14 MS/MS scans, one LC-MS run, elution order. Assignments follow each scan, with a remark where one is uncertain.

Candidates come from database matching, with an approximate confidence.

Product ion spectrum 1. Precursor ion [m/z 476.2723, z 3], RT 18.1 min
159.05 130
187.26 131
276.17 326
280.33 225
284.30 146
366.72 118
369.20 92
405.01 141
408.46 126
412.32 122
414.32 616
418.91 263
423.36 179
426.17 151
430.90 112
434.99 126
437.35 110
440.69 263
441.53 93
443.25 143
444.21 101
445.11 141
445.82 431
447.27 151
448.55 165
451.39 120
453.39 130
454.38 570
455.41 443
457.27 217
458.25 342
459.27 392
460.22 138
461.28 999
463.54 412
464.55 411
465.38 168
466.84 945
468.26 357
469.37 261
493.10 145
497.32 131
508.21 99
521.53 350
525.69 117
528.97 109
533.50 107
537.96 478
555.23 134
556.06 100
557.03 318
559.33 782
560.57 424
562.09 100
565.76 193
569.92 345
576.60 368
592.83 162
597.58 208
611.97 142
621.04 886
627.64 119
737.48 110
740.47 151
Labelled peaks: nothing assigned
Peptide call: none found

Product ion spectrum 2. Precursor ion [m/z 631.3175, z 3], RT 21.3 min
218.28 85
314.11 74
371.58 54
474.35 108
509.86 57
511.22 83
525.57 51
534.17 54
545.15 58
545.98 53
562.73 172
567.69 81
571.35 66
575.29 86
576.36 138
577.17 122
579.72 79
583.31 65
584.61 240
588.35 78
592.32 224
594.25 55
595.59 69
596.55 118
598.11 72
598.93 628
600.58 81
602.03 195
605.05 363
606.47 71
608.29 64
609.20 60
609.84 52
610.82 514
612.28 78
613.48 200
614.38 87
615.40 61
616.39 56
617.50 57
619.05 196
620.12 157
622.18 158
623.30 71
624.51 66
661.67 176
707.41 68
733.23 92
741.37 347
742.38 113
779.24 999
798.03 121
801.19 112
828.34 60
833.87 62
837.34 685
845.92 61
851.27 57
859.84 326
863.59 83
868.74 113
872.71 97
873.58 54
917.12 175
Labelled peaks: y4 = 474.35 | y5 = 571.35 | b12++ = 576.36 | b14++ = 661.67 | y7 = 741.37 | y7 isotope = 742.38 | b8-H2O = 779.24 | b18++ = 859.84 | y18++ = 868.74
Peptide call: RGARGEP(+15.99)GPSGLP(+15.99)GPP(+15.99)GER (very low)

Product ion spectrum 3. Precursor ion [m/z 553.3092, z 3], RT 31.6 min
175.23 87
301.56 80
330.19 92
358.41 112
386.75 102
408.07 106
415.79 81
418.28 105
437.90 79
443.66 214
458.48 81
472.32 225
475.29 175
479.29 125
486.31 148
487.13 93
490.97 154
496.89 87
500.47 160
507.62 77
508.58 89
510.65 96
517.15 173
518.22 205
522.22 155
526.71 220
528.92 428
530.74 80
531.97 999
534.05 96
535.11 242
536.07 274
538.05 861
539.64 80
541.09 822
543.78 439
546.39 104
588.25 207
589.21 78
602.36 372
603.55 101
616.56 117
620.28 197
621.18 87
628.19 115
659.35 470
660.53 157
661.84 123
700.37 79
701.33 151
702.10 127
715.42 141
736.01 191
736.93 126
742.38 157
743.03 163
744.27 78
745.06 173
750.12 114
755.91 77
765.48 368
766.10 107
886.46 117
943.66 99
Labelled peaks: y1 = 175.23 | b5++ = 301.56 | b3 = 330.19 | b7++ = 408.07 | y8++ = 479.29 | y9++ = 528.92 | b5 = 602.36 | b5 isotope = 603.55 | y12++ = 700.37 | b6 = 701.33 | b13++ = 742.38 | y13-H2O++ = 755.91
Peptide call: EEASK(+57.02)VLIAEEVKR (very low); (+57.02)-EEASKVLIAEEVKR (very low)
The doubt is over which residue is modified.

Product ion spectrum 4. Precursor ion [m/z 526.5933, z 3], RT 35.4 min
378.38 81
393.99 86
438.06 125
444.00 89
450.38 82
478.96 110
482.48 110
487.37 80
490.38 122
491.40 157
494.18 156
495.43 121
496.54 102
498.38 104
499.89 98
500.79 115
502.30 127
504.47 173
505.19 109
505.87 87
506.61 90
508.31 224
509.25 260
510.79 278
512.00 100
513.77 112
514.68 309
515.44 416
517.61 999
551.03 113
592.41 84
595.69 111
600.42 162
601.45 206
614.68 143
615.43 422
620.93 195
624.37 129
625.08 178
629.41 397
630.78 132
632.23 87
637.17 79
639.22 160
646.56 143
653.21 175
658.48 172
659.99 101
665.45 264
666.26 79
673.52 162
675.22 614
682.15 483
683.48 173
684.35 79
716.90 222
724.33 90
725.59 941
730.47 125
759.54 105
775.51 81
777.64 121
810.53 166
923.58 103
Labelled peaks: y3 = 482.48 | b8++ = 505.19 | y7++ = 515.44 | y8++ = 551.03 | y9++ = 601.45 | y10++ = 675.22 | y5 = 683.48 | y5 isotope = 684.35 | y11++ = 725.59
Peptide call: KTFTAWC(+57.02)NSH(+57.02)LR (moderate)

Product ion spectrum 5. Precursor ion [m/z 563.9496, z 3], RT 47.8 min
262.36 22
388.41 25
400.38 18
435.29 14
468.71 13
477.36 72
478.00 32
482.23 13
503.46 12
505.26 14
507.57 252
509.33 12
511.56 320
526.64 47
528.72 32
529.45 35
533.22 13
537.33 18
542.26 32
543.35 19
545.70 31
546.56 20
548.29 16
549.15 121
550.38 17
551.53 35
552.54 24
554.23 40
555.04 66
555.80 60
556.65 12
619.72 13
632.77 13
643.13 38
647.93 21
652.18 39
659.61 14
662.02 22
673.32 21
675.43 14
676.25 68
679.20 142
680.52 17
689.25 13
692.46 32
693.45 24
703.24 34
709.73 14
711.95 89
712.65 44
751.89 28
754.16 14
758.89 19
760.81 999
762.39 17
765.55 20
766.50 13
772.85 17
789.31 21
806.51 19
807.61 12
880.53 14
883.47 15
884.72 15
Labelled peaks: y3 = 388.41 | y13+++ = 507.57 | y9++ = 554.23 | y12++ = 711.95 | y13++ = 760.81
Peptide call: (+57.02)-IPEGEKVDFDDIQK (moderate)

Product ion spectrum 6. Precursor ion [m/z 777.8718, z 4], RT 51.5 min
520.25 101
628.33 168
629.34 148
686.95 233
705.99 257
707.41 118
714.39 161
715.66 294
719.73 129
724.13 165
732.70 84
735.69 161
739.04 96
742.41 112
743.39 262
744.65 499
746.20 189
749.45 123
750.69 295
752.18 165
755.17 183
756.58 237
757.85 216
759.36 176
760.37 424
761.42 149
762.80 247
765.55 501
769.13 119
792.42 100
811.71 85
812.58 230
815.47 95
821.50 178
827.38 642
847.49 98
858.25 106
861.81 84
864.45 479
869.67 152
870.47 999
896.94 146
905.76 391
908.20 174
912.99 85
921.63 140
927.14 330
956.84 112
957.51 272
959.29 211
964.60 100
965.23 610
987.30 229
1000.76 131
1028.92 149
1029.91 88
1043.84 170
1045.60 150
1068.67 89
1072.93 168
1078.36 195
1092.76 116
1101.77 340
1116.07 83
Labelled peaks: y21+++ = 744.65 | b7-H2O = 759.36 | y23+++ = 827.38 | y15++ = 864.45 | y24+++ = 870.47 | y16++ = 921.63 | y26+++ = 927.14 | b9 or y27+++ = 965.23 | y18++ = 1000.76 | y19++ = 1028.92 | y9 = 1068.67 | y21++ = 1116.07
Peptide call: SENGLEFTSSGSANTETTKVN(+0.98)GSLETKYR (high)
Theoretical neutral mass: 3107.4531 Da | Bonds covered: 9 of 28

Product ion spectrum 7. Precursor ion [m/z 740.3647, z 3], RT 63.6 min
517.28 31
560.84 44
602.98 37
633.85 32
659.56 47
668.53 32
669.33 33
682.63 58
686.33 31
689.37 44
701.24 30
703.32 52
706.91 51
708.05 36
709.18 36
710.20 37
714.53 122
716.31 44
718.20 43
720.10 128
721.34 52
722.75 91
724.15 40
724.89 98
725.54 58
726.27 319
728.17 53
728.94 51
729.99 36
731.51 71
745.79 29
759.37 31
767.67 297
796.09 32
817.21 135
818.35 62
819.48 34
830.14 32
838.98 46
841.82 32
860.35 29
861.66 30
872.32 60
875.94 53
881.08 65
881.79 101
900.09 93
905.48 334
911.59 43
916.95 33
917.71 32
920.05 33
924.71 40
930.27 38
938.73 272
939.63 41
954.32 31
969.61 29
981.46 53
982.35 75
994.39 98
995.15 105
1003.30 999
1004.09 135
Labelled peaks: b6 = 686.33 | y5 = 689.37 | y12++ = 767.67 | y13++ = 817.21 | y15++ = 938.73 | y16++ = 1003.30
Peptide call: TLEDQVSELK(+43.01)SKEEEQQR (moderate); TLEDQVSELKSK(+43.01)EEEQQR (very low)
The doubt is over which residue is modified.

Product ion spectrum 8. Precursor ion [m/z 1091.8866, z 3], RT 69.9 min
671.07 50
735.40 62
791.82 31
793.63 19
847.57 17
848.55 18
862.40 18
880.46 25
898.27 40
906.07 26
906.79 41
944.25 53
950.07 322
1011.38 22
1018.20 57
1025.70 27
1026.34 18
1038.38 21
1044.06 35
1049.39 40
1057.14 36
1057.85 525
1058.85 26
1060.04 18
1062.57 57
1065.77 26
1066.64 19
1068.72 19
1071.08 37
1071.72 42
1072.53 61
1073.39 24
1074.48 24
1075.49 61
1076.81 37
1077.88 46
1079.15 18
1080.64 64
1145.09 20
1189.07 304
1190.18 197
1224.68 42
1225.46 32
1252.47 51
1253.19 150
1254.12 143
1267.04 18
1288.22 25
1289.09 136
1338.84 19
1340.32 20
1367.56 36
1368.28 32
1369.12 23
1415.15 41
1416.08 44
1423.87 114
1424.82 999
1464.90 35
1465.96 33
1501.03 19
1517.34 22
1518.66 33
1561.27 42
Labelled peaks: b11-H2O = 880.46 | b11 = 898.27 | b12 = 1011.38 | y10 = 1057.85 | y10 isotope = 1058.85 | y25++ = 1189.07 | y28++ = 1288.22 | y31++ = 1423.87
Peptide call: GPSGEP(+15.99)GTAGAP(+15.99)GTAGPQGLLGAP(+15.99)GILGLP(+15.99)GSRGER (very low); GPSGEP(+15.99)GTAGAPGTAGP(+15.99)QGLLGAP(+15.99)GILGLP(+15.99)GSRGER (very low)
The doubt is over which residue is modified.

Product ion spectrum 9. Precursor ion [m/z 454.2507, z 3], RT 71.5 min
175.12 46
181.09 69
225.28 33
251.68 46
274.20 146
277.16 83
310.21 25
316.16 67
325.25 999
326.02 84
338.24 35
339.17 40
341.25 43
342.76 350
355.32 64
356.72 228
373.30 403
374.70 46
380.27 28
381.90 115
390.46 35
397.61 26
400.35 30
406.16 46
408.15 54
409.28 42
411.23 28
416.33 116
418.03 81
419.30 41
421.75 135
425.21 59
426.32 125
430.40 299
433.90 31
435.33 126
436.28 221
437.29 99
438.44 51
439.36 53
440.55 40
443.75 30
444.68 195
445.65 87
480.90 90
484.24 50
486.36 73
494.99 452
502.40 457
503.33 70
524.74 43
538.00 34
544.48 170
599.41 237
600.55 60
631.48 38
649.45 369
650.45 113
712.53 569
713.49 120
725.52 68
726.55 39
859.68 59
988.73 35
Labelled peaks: y1 = 175.12 | y2 = 274.20 | y5++ = 325.25 | y3-H2O = 355.32 | b6++ = 356.72 | y3 = 373.30 | y6++ = 381.90 | b7++ = 430.40 | y10+++ = 435.33 | b4 = 486.36 | b8++ = 494.99 | y4 = 502.40 | y4 isotope = 503.33 | b9++ = 544.48 | b5 = 599.41 | b5 isotope = 600.55 | y5-H2O = 631.48 | y5 = 649.45 | y5 isotope = 650.45 | b6 = 712.53 | b6 isotope = 713.49
Peptide call: GFH(+57.02)SLIFEVVR (low); (+57.02)-GFHSLIFEVVR (very low)
The doubt is over which residue is modified.

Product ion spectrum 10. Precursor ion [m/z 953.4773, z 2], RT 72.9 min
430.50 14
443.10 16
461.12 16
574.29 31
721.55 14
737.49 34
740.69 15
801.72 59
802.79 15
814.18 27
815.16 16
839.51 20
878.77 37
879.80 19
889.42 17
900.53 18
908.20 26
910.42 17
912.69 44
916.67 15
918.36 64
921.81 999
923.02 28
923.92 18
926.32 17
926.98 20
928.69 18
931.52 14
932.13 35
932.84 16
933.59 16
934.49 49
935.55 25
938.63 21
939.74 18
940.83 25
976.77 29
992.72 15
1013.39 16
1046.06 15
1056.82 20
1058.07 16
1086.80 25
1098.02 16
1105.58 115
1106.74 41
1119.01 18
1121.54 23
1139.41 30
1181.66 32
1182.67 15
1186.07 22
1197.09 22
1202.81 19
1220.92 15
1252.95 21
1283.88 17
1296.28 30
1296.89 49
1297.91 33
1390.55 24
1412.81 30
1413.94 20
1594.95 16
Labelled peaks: b5 = 574.29 | y7 = 801.72 | y7 isotope = 802.79 | y8-H2O = 912.69 | b8 = 976.77 | y9 = 1086.80 | b9 = 1105.58 | b9 isotope = 1106.74 | b12 = 1412.81 | b12 isotope = 1413.94
Peptide call: C(+39.99)STELFVREPPIM(+15.99)VTK (very low)

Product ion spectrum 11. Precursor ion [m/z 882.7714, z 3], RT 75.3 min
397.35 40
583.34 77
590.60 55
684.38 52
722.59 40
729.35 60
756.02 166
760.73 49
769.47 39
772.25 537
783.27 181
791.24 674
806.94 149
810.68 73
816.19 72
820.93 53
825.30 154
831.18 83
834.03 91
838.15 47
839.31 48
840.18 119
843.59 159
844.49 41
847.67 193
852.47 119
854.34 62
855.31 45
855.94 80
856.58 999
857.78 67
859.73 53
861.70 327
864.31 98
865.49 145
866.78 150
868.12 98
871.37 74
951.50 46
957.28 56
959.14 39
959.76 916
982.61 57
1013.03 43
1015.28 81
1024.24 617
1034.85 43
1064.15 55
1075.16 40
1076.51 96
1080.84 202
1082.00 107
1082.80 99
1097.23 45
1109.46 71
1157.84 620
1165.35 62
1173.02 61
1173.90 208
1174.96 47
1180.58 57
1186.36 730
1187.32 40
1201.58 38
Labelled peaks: b7 = 729.35 | y21+++ = 772.25 | y22+++ = 791.24 | y23+++ = 840.18 | y17++ = 959.76 | y18++ = 1024.24 | y19++ = 1080.84 | y21++ = 1157.84 | y22++ = 1186.36
Peptide call: (+57.02)-AFGPGLEPTGC(+57.02)IVDRPAEFTIDAR (very low)

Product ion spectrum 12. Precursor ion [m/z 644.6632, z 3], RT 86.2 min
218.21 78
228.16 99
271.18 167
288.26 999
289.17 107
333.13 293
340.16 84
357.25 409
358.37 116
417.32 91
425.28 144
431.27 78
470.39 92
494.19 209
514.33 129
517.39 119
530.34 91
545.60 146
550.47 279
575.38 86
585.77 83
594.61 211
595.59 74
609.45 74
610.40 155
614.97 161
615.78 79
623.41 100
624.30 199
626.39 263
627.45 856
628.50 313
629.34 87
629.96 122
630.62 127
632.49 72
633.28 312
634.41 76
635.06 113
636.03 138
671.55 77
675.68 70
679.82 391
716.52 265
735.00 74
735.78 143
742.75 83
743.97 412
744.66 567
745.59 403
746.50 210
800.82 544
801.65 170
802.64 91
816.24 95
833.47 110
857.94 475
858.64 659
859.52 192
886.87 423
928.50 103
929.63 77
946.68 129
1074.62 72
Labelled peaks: nothing assigned
Peptide call: no reliable match

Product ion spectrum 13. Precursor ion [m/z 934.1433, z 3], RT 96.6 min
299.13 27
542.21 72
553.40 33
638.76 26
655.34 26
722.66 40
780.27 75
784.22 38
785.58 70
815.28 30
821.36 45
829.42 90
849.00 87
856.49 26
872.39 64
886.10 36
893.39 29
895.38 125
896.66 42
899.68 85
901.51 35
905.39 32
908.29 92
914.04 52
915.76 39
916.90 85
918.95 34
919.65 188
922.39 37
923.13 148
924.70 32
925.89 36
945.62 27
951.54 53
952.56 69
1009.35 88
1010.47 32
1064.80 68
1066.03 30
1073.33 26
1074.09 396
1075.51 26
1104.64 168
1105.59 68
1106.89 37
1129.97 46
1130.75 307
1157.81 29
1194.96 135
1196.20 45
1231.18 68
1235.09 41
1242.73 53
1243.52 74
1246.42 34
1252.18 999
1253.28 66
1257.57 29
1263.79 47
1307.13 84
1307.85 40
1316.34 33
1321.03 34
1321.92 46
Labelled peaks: b2 = 299.13 | b4 = 542.21 | b5 = 655.34 | y14++ = 722.66 | y16++ = 829.42 | y17++ = 895.38 | b7 = 899.68 | y18++ = 951.54 | y19++ = 1009.35 | y22++ = 1194.96 | b23++ = 1263.79 | y24-NH3++ or y24-H2O++ = 1307.13
Peptide call: (+57.02)-LQNEIEDLMVDVERSNAAAAALDKK (low)

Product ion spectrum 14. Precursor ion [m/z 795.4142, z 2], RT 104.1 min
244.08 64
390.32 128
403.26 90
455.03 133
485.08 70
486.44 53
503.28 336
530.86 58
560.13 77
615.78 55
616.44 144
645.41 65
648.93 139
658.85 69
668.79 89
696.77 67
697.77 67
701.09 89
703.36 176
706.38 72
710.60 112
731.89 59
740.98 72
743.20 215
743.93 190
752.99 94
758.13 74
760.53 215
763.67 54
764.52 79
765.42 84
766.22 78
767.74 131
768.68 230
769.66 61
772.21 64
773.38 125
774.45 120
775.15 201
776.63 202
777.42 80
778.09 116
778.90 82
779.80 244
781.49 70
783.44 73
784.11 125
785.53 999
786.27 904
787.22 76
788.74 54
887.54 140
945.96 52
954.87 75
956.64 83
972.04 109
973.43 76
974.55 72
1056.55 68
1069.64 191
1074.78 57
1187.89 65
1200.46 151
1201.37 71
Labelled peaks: a2 = 244.08 | y3 = 390.32 | b3 = 403.26 | y4-NH3 = 486.44 | y4 = 503.28 | y5 = 616.44 | b5 = 645.41 | y6 = 703.36 | precursor-H2O++ = 786.27 | b7 = 887.54 | b8-H2O = 956.64 | y9-H2O = 1056.55 | b9-H2O = 1069.64 | y9 = 1074.78 | y10 = 1187.89 | b10 = 1200.46 | b10 isotope = 1201.37
Peptide call: (+57.02)-DVMLEELSLLTNR (moderate); D(+57.02)VMLEELSLLTNR (very low)
The doubt is over which residue is modified.

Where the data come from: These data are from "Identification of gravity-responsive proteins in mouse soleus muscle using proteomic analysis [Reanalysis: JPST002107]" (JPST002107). Species sampled: Mus musculus. Sample conditions: strain: C57BL/6J; material: soleus muscle; treatment: hindlimb unloading. The peptides come from proteins digested with trypsin. The instrument in this experiment was LTQ Orbitrap Elite. The fragment scans are low resolution (about ±0.5 m/z).